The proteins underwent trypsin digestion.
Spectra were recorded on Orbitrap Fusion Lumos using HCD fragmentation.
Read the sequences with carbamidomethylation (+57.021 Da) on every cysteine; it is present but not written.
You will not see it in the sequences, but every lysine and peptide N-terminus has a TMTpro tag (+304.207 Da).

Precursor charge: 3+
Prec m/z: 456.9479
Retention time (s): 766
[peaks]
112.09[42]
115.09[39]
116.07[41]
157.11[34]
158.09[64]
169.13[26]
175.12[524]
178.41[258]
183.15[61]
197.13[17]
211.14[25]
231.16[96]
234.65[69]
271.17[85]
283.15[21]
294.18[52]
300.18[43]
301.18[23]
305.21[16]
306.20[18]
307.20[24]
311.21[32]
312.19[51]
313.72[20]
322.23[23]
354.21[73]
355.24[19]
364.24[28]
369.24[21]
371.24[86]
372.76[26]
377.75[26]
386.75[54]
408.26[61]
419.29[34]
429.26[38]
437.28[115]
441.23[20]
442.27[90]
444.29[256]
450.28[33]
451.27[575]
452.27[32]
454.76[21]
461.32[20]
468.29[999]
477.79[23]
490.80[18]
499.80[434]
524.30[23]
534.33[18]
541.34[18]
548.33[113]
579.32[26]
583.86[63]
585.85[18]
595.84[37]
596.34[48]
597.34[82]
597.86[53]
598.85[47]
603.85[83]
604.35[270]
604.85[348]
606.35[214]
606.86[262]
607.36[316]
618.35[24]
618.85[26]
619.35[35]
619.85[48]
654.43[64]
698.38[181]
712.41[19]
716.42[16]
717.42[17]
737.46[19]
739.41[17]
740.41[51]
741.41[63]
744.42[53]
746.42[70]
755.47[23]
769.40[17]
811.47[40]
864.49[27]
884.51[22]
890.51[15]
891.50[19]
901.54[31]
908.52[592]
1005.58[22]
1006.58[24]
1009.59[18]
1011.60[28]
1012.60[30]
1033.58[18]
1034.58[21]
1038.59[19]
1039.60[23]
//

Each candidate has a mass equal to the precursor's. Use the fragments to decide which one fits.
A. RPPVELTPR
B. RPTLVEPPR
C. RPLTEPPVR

Answer: C, RPLTEPPVR. For the b and y ions, the match counts are 9 for A, 9 for B and 17 for C.

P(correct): 99%
Annotated peaks: 175.12 = y1, 371.24 = y3, 468.29 = y4, 234.65 = y4++, 597.34 = y5, 698.38 = y6, 811.47 = y7, 908.52 = y8, 454.76 = y8++, 461.32 = b1, 231.16 = b1++, 386.75 = b4++, 901.54 = b5, 451.27 = b5++, 499.80 = b6++, 548.33 = b7++, 597.86 = b8++, 157.11 = y1-H2O, 158.09 = y1-NH3, 354.21 = y3-NH3, 450.28 = y4-H2O, 579.32 = y5-H2O, 890.51 = y8-H2O, 891.50 = y8-NH3, 541.34 = b2-NH3, 271.17 = b2-NH3++, 654.43 = b3-NH3, 755.47 = b4-NH3, 377.75 = b4-H2O++, 884.51 = b5-NH3, 442.27 = b5-H2O++, 490.80 = b6-H2O++, 169.13 = PV-CO internal, 183.15 = PL-CO internal, 197.13 = PV internal, 211.14 = PL internal, 294.18 = PPV internal, 312.19 = PLT internal, 441.23 = PLTE internal, 112.09 = Imm-R-NH3, 305.21 = intact tag